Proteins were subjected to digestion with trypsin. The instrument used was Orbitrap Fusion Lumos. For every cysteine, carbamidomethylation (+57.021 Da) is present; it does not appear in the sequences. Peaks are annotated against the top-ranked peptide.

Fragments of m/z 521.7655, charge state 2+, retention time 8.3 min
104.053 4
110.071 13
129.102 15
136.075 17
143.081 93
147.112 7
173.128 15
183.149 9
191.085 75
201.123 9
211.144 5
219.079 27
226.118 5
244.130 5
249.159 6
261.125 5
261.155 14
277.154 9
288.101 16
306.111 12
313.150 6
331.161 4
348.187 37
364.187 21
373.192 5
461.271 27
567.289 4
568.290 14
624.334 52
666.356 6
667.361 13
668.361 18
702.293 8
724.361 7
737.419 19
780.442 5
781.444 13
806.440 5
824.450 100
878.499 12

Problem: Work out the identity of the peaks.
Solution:
147.11: y1+ +K
261.16: y2+ +N
348.19: y3+ +S
461.27: y4+ +L
624.33: y5+ +Y
737.42: y6+ +L
824.45: y7+ +S
219.08: b2+ +SM
306.11: b3+ +S
129.10: y1-H2O+
244.13: y2-NH3+
331.16: y3-NH3+
806.44: y7-H2O+
288.10: b3-H2O+
191.09: a2+
173.13: internal SL-CO
201.12: internal SL
249.16: internal LY-CO
277.15: internal LY
364.19: internal SLY
104.05: Imm-M
136.08: Imm-Y

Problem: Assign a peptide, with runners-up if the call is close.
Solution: SMSLYLSNK (99%)

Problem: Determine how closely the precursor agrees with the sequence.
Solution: We calculate m/z 521.7655, so the error is 0.0 ppm.

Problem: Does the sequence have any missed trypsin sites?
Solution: Zero missed sites.